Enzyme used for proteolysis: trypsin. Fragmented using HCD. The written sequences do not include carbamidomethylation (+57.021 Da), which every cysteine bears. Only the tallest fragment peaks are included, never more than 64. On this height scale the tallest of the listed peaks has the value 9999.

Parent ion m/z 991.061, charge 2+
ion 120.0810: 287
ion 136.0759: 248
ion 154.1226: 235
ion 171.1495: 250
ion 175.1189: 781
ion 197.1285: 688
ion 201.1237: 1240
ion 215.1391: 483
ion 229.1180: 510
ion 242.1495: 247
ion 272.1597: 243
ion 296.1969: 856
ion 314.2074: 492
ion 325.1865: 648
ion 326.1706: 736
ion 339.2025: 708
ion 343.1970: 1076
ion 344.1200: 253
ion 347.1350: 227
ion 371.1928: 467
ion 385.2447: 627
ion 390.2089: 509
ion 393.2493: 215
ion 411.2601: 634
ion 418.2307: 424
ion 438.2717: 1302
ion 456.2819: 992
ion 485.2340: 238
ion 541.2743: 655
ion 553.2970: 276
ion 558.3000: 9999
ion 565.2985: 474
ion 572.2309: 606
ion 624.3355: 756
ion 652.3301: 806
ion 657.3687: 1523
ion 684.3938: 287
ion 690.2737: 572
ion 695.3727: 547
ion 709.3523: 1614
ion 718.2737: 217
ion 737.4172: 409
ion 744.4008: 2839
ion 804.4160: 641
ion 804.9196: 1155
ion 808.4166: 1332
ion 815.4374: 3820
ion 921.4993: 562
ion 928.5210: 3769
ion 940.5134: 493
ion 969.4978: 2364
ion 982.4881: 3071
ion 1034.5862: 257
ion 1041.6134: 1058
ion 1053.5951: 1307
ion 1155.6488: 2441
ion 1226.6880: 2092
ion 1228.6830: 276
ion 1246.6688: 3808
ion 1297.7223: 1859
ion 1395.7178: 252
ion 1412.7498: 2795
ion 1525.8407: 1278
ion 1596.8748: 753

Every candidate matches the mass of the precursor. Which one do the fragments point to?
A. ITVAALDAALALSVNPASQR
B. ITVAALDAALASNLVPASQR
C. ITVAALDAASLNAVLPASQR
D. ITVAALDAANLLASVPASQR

D, ITVAALDAANLLASVPASQR. Matching the b and y ions to the spectrum gives 14 for A, 15 for B, 14 for C and 21 for D.

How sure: 99%
Annotation:
* 175.1189 = y1
* 390.2089 = y3
* 558.3000 = y5
* 657.3687 = y6
* 744.4008 = y7
* 815.4374 = y8
* 928.5210 = y9
* 1041.6134 = y10
* 1155.6488 = y11
* 1226.6880 = y12
* 1297.7223 = y13
* 1412.7498 = y14
* 1525.8407 = y15
* 1596.8748 = y16
* 215.1391 = b2
* 314.2074 = b3
* 385.2447 = b4
* 456.2819 = b5
* 684.3938 = b7
* 940.5134 = b10
* 1053.5951 = b11
* 541.2743 = y5-NH3
* 1395.7178 = y14-NH3
* 197.1285 = b2-H2O
* 296.1969 = b3-H2O
* 438.2717 = b5-H2O
* 737.4172 = b8-H2O
* 201.1237 = int TV
* 229.1180 = int LD
* 242.1495 = int VAA
* 272.1597 = int TVA
* 343.1970 = int TVAA
* 371.1928 = int AALD